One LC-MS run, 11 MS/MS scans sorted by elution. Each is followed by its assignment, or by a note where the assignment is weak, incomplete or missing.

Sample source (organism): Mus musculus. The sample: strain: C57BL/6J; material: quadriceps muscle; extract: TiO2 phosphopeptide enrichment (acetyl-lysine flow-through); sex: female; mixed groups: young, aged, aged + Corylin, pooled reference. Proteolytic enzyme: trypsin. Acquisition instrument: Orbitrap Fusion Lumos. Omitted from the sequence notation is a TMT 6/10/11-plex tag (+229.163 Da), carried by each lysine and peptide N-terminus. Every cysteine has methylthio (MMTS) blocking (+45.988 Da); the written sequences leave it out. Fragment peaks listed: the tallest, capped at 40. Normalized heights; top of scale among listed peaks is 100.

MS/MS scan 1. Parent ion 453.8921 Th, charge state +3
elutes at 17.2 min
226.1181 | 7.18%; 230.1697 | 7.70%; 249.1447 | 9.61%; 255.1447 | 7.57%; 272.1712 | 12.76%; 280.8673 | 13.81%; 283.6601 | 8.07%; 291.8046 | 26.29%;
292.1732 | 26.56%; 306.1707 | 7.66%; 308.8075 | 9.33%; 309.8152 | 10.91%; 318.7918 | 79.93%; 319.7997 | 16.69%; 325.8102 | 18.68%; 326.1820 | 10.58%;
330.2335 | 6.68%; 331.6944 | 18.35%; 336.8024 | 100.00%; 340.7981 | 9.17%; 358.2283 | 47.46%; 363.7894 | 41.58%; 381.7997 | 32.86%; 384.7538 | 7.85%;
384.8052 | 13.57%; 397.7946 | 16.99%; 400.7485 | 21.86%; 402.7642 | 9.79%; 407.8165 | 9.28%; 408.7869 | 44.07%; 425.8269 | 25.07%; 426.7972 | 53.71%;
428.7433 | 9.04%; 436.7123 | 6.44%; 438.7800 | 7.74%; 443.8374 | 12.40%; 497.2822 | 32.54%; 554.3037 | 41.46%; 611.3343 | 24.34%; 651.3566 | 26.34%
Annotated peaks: 272.17 = y(2); 497.28 = y(4); 249.14 = y(4)++; 554.30 = y(5); 651.36 = y(6); 326.18 = y(6)++; 358.23 = b(1); 255.14 = y(2)-NH3; 611.33 = b(4)-H3PO4; 330.23 = a(1); 230.17 = intact tag
Peptide matches: {"QPSS(+79.97)PGPQPR": 0.60, "QPS(+79.97)SPGPQPR": 0.35}
The fragments leave the site open.

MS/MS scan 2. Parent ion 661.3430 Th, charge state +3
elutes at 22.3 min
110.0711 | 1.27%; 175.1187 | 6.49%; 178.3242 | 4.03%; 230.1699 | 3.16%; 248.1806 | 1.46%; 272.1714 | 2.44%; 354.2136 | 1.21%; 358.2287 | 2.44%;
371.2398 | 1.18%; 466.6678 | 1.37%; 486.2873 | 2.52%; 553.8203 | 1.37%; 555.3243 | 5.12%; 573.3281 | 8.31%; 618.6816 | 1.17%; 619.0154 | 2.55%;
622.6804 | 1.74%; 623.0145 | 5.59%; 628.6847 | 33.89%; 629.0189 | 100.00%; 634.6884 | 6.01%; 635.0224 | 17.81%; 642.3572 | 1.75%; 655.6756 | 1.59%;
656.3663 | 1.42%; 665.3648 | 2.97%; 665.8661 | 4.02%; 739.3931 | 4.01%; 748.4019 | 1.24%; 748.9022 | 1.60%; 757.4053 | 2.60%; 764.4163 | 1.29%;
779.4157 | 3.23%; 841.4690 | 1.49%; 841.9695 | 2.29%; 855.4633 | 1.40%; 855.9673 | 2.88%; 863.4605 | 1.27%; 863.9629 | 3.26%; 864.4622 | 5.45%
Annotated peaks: 175.12 = y(1); 371.24 = y(3); 555.32 = y(5); 642.36 = y(6); 779.42 = y(7); 358.23 = b(1); 486.29 = b(2); 354.21 = y(3)-NH3; 656.37 = y(12)-H3PO4++; 739.39 = b(5)-H3PO4; 665.36 = b(10)-H3PO4++; 757.41 = b(12)-H3PO4++; 855.46 = b(14)-H3PO4++; 628.68 = precursor-H3PO4+++; 110.07 = imm(H); 230.17 = intact tag; 665.87 = b(10)-H3PO4++ M+1
Peptide matches: {"QQSPS(+79.97)PIRHSPSPVR": 0.95}
Error: -1.3 ppm
Explained intensity: 31%

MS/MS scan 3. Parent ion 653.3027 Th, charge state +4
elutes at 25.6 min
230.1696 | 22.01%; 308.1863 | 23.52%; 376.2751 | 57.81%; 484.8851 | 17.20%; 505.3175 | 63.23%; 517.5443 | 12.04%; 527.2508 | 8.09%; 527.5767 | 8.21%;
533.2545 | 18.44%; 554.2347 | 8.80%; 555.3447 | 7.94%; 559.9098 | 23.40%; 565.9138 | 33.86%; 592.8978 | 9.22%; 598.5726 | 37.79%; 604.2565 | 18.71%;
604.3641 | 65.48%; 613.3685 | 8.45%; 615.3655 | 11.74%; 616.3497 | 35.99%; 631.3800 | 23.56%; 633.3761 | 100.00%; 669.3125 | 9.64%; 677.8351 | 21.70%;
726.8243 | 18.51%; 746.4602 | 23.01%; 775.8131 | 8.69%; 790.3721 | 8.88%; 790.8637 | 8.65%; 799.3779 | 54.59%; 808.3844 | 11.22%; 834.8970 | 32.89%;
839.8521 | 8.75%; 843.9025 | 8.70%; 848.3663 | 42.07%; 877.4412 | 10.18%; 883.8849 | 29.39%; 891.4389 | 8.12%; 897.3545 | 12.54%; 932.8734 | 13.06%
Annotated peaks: 376.28 = y(1); 505.32 = y(2); 633.38 = y(3); 746.46 = y(4); 775.81 = b(11)++; 517.54 = b(11)+++; 897.35 = b(13)++; 598.57 = b(13)+++; 932.87 = b(14)++; 615.37 = y(3)-H2O; 616.35 = y(3)-NH3; 308.19 = y(3)-H2O++; 669.31 = b(10)-H3PO4++; 726.82 = b(11)-H3PO4++; 848.37 = b(13)-H3PO4++; 883.88 = b(14)-H3PO4++; 230.17 = intact tag
Peptide matches: {"SRSS(+79.97)S(+79.97)RAEANDQDAIQEK": 0.20, "SRS(+79.97)SS(+79.97)RAEANDQDAIQEK": 0.20, "S(+79.97)RSSS(+79.97)RAEANDQDAIQEK": 0.15, "SRS(+79.97)S(+79.97)SRAEANDQDAIQEK": 0.10, "something else": 0.35}
The fragments leave the site open.

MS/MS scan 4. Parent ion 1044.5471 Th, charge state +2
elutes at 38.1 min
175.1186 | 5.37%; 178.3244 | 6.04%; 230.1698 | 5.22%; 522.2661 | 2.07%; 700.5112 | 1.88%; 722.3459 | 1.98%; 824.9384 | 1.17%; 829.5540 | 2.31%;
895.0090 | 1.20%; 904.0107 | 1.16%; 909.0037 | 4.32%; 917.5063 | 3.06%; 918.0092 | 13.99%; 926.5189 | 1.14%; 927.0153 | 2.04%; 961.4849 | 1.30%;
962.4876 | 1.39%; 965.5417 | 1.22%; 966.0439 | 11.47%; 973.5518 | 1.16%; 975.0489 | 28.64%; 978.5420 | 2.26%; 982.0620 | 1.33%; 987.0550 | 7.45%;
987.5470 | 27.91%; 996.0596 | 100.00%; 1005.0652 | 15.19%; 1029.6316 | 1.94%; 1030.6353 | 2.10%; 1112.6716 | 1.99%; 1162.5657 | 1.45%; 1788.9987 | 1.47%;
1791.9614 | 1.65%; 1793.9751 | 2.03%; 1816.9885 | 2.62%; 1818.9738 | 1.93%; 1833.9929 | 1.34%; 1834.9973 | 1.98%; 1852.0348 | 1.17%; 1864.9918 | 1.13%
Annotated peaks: 175.12 = y(1); 522.27 = y(4); 722.35 = y(6); 700.51 = b(2); 829.55 = b(3); 1029.63 = b(5); 961.48 = y(8)-H3PO4; 1112.67 = b(6)-H3PO4; 230.17 = intact tag; 962.49 = y(8)-H3PO4 M+1; 1030.64 = b(5) M+1
Peptide matches: {"LKEAET(+79.97)RAEFAER": 0.90}
Error: -1.0 ppm
Explained intensity: 10%
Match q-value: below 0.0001

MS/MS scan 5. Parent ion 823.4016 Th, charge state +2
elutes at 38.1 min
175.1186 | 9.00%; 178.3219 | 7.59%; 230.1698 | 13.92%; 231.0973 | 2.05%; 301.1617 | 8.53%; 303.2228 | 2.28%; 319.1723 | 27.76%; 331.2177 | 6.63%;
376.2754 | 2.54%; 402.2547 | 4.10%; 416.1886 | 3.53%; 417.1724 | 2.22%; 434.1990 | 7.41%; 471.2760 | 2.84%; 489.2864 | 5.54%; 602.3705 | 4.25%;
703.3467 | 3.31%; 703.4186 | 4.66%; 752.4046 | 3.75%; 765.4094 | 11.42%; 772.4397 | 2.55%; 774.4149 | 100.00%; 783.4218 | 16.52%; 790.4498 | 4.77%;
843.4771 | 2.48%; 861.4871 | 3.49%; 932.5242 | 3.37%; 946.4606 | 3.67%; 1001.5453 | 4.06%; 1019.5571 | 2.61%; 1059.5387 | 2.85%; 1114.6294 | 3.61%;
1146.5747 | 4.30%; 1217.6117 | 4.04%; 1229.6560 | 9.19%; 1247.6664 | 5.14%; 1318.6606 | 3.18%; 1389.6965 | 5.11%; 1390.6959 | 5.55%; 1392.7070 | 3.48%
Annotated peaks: 175.12 = y(1); 319.17 = y(3); 434.20 = y(4); 331.22 = b(1); 402.25 = b(2); 489.29 = b(3); 602.37 = b(4); 703.42 = b(5); 790.45 = b(6); 861.49 = b(7); 932.52 = b(8); 301.16 = y(3)-H2O; 416.19 = y(4)-H2O; 417.17 = y(4)-NH3; 946.46 = y(10)-H3PO4; 1059.54 = y(11)-H3PO4; 1146.57 = y(12)-H3PO4; 1217.61 = y(13)-H3PO4; 471.28 = b(3)-H2O; 772.44 = b(6)-H2O; 843.48 = b(7)-H2O; 1001.55 = b(9)-H3PO4; 1114.63 = b(10)-H3PO4; 1229.66 = b(11)-H3PO4; 303.22 = a(1); 774.41 = precursor-H3PO4++; 230.17 = intact tag
Peptide matches: {"TASLTSAAS(+79.97)IDGSR": 0.98}
Error: -2.2 ppm
Explained intensity: 78%

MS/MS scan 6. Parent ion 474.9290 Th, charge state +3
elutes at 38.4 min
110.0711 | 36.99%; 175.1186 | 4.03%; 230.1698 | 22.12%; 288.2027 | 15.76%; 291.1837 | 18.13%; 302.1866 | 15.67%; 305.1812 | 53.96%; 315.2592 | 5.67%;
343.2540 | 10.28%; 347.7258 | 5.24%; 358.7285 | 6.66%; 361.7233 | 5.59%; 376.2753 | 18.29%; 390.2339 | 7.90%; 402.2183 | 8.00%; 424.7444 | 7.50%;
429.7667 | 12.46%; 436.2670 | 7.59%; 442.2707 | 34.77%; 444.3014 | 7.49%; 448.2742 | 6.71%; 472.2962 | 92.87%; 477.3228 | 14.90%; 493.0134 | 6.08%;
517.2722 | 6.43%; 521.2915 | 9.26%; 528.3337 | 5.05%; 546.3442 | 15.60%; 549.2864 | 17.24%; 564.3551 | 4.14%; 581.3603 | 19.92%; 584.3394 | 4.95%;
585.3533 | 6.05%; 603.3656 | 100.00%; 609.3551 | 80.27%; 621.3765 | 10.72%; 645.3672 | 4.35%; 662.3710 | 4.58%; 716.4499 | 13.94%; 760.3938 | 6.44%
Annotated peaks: 376.28 = y(1); 477.32 = y(2); 343.25 = b(1); 472.30 = b(2); 609.36 = b(3); 305.18 = b(3)++; 361.72 = b(4)++; 390.23 = b(5)++; 546.34 = y(3)-H3PO4; 603.37 = y(4)-H3PO4; 302.19 = y(4)-H3PO4++; 716.45 = y(5)-H3PO4; 358.73 = y(5)-H3PO4++; 424.74 = b(6)-H3PO4++; 315.26 = a(1); 444.30 = a(2); 581.36 = a(3); 442.27 = precursor-H3PO4+++; 110.07 = imm(H); 230.17 = intact tag
Peptide matches: {"IEHLGS(+79.97)TK": 0.99}
Error: -2.4 ppm
Explained intensity: 78%

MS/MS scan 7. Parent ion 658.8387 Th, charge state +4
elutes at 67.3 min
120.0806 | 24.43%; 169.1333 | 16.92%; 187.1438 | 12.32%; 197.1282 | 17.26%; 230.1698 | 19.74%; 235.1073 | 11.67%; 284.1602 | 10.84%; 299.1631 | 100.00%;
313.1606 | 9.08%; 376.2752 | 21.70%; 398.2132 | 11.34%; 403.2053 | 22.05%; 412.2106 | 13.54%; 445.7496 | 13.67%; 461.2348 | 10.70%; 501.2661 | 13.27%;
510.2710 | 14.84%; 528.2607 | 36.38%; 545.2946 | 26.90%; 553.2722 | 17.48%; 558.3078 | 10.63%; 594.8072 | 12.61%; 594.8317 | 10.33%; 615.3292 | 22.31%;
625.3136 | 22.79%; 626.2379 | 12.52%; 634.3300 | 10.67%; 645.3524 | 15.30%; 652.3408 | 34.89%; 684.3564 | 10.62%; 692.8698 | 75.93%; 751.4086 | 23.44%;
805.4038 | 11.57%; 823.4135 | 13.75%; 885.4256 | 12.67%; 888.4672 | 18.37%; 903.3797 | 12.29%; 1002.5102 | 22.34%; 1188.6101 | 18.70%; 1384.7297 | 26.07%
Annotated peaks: 553.27 = y(5); 652.34 = y(6); 751.41 = y(7); 888.47 = y(8); 1002.51 = y(9); 1188.61 = y(11); 594.81 = y(11)++; 1384.73 = y(13); 692.87 = y(13)++; 626.24 = b(4); 634.33 = y(6)-H2O; 684.36 = y(13)-NH3++; 528.26 = b(4)-H3PO4; 625.31 = b(5)-H3PO4; 823.41 = b(7)-H3PO4; 903.38 = b(7)-H2O; 169.13 = internal PV-CO; 197.13 = internal PV; 235.11 = internal SF; 284.16 = internal PVS; 120.08 = imm(F); 230.17 = intact tag
Peptide matches: {"GGDS(+79.97)PPTITIPVSVNHVVSGSFR": 0.90}
Error: -0.1 ppm
Explained intensity: 57%
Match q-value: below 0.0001

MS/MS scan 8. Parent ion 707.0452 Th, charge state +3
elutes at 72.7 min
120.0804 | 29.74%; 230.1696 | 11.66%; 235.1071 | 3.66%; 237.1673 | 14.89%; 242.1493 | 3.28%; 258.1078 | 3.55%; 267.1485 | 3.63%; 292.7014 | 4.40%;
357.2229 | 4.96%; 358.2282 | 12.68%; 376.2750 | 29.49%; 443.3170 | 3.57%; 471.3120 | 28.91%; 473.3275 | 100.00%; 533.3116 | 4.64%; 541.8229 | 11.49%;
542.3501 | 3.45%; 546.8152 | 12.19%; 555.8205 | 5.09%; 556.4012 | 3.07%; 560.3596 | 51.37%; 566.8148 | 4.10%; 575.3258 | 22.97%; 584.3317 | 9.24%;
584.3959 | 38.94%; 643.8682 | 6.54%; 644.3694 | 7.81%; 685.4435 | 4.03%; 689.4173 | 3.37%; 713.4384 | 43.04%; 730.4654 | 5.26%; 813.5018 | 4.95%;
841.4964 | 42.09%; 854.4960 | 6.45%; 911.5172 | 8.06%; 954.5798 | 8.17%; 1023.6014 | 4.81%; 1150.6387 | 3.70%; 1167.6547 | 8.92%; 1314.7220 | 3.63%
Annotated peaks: 376.28 = y(1); 473.33 = y(2); 237.17 = y(2)++; 560.36 = y(3); 854.50 = y(5); 911.52 = y(6); 358.23 = b(1); 471.31 = b(2); 584.40 = b(3); 713.44 = b(4); 841.50 = b(5); 954.58 = b(6); 542.35 = y(3)-H2O; 689.42 = y(4)-H2O; 1023.60 = b(7)-H3PO4; 1167.65 = b(9)-H3PO4; 1314.72 = b(10)-H3PO4; 443.32 = a(2); 556.40 = a(3); 685.44 = a(4); 813.50 = a(5); 235.11 = internal FS; 242.15 = internal QL; 258.11 = internal EQ; 120.08 = imm(F); 230.17 = intact tag
Peptide matches: {"QIIEQLS(+79.97)SGFFSPK": 0.75, "QIIEQLSS(+79.97)GFFSPK": 0.20}
The fragments leave the site open.

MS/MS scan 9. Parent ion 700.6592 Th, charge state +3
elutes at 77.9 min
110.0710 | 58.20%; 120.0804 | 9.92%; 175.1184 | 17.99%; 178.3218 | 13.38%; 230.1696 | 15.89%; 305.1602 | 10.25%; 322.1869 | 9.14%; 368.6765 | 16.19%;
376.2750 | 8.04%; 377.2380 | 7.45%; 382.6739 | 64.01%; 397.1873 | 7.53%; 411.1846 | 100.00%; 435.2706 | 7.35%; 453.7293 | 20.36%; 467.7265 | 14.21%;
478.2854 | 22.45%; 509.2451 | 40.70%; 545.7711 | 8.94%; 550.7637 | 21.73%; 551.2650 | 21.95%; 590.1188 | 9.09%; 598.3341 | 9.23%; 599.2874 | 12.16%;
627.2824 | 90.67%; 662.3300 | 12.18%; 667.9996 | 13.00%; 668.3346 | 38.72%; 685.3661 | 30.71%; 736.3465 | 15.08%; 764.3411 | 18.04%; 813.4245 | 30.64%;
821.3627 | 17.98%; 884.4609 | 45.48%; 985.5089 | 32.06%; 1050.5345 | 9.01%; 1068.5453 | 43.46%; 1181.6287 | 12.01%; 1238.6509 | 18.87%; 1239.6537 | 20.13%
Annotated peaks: 175.12 = y(1); 322.19 = y(2); 435.27 = y(3); 598.33 = y(4); 685.37 = y(5); 813.42 = y(6); 884.46 = y(7); 985.51 = y(8); 377.24 = b(1); 478.29 = b(2); 627.28 = b(3); 764.34 = b(4); 382.67 = b(4)++; 821.36 = b(5); 411.18 = b(5)++; 467.73 = b(6)++; 305.16 = y(2)-NH3; 668.33 = y(5)-NH3; 1068.55 = y(9)-H3PO4; 1181.63 = y(10)-H3PO4; 1238.65 = y(11)-H3PO4; 509.25 = b(7)-H3PO4++; 599.29 = a(3); 736.35 = a(4); 668.00 = precursor-H3PO4+++; 110.07 = imm(H); 120.08 = imm(F); 230.17 = intact tag; 1239.65 = y(11)-H3PO4 M+1
Peptide matches: {"FTCHGLT(+79.97)TAQSYIFR": 0.98}
Error: -0.7 ppm
Explained intensity: 85%
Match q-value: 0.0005

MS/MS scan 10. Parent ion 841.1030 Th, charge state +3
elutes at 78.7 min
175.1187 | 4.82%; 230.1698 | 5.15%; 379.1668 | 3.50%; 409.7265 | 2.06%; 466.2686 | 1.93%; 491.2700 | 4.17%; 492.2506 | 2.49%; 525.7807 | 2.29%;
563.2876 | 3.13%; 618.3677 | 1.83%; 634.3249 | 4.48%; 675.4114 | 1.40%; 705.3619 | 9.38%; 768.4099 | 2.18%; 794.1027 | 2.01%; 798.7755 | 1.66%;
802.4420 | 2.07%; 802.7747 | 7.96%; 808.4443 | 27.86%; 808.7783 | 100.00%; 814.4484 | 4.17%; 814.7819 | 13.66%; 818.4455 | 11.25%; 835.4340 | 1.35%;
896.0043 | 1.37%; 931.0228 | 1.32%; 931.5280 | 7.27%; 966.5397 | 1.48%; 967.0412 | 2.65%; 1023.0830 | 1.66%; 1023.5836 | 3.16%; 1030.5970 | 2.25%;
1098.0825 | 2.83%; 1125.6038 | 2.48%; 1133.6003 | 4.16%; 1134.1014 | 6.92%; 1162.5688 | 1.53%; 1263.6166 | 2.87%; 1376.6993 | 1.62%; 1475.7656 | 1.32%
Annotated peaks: 175.12 = y(1); 768.41 = y(7); 491.27 = y(9)++; 379.17 = b(1); 492.25 = b(2); 563.29 = b(3); 634.32 = b(4); 705.36 = b(5); 818.45 = b(6); 931.53 = b(7); 1030.60 = b(8); 525.78 = y(10)-H3PO4++; 931.02 = y(18)-H3PO4++; 966.54 = y(19)-H3PO4++; 1023.08 = y(20)-H3PO4++; 808.44 = precursor-H3PO4+++; 835.43 = precursor-NH3+++; 230.17 = intact tag; 967.04 = y(19)-H3PO4++ M+1; 1023.58 = y(20)-H3PO4++ M+1
Peptide matches: {"CLAAALIVLTES(+79.97)GRSAHQVAR": 0.95}
Error: -1.5 ppm
Explained intensity: 38%

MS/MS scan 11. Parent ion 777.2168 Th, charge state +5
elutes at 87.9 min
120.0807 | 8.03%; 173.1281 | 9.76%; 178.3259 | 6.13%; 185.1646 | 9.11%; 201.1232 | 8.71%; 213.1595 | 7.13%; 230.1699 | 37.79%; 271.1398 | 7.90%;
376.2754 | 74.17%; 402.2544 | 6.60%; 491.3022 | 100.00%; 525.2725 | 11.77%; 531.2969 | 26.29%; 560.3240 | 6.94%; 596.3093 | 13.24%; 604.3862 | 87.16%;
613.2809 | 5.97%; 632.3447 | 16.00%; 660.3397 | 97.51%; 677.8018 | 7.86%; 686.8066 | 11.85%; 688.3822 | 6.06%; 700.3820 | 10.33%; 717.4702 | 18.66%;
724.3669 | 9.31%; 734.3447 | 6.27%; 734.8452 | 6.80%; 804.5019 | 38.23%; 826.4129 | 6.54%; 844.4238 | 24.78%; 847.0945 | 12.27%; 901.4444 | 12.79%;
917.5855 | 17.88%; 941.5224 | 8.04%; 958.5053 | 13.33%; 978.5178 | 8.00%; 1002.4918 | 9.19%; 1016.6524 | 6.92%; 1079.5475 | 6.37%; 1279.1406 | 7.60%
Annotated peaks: 376.28 = y(1); 491.30 = y(2); 604.39 = y(3); 717.47 = y(4); 804.50 = y(5); 917.59 = y(6); 1016.65 = y(7); 402.25 = b(2); 531.30 = b(3); 660.34 = b(4); 844.42 = b(6); 901.44 = b(7); 1002.49 = b(8); 826.41 = b(6)-H2O; 978.52 = b(15)-H3PO4++; 1079.55 = b(17)-H3PO4++; 632.34 = a(4); 173.13 = internal LS-CO; 185.16 = internal VL-CO; 201.12 = internal LS; 213.16 = internal VL; 271.14 = internal VNG; 560.32 = internal KSD; 688.38 = internal KSDQ; 230.17 = intact tag
Peptide matches: {"ATEEPSGTGS(+79.97)DELIKSDQVNGVLVLSLLDK": 0.90}
Error: -1.4 ppm
Explained intensity: 82%
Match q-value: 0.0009